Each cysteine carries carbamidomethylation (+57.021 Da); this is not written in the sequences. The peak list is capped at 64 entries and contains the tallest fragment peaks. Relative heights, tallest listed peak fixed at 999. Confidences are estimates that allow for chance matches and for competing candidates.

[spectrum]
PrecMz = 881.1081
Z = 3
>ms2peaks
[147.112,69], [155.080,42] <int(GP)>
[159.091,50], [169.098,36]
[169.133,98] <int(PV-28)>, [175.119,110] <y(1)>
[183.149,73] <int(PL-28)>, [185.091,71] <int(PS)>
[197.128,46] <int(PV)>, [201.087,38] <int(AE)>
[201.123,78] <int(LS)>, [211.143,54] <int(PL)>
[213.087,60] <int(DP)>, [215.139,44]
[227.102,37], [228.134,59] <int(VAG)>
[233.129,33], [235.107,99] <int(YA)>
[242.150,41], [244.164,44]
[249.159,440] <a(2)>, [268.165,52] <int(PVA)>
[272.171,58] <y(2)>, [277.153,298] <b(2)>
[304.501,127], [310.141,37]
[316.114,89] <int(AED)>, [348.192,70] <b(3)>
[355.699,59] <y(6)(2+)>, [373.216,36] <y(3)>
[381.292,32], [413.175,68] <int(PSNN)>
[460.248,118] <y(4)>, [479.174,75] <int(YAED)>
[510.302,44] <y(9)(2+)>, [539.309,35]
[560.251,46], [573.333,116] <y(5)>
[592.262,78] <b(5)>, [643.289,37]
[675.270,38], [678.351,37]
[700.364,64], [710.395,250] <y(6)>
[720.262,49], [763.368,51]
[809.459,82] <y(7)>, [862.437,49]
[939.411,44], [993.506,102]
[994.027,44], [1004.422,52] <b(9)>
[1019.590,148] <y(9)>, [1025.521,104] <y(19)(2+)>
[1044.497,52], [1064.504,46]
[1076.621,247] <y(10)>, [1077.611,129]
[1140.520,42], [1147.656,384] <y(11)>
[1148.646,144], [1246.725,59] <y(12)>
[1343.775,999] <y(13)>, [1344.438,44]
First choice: IYAEDPSNNFM[Oxidation]PVAGPLVHLSTPR (confidence 0.99)
Matched intensity: 75%
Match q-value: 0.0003
Residues whose order the peaks leave open: I1-Y2, E4-D5, P6-N9, F10-M11, P16-L17

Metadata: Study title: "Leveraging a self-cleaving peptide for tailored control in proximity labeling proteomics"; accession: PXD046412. Material from Homo sapiens was analysed. Sample details: material: cells; extract: streptavidin pull-down of biotinylated proteins. Proteins were proteolysed with trypsin. The experiment used Q Exactive HF as its mass spectrometer. Fragment peaks have been charge-reduced to 1+ wherever their charge could be determined.